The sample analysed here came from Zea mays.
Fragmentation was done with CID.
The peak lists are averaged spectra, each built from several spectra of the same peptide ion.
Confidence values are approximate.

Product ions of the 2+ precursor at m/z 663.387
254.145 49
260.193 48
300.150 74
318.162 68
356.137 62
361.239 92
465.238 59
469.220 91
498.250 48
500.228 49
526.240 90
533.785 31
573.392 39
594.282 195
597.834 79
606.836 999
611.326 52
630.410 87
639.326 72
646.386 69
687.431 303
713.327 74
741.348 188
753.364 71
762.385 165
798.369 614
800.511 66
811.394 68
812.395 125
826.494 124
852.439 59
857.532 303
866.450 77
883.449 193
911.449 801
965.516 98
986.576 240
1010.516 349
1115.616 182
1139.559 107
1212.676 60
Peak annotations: y2 +LK (260.193) | y3 +T (361.239) | y5 +LV (573.392) | y6 +G (630.410) | y7 +G (687.431) | y8 +L (800.511) | y9 +G (857.532) | y10 +E (986.576) | y11 +E (1115.616) | y12 +P (1212.676) | y12++ (606.836) | b4 (469.220) | b5 +G (526.240) | b6 +L (639.326) | b8 +GG (753.364) | b9 +L (866.450) | b10 +V (965.516) | y12-H2O++ (597.834) | a5 (498.250) | a6 (611.326) | int EGL (300.150) | int PEE (356.137)
Peptide candidates: {"LPEEGLGGLVTLK": "99%"}
Mods: none
Monoisotopic mass: 1324.7602 Da
Share of listed intensity explained: 49%
Order not fixed by the main ion series: L12-K13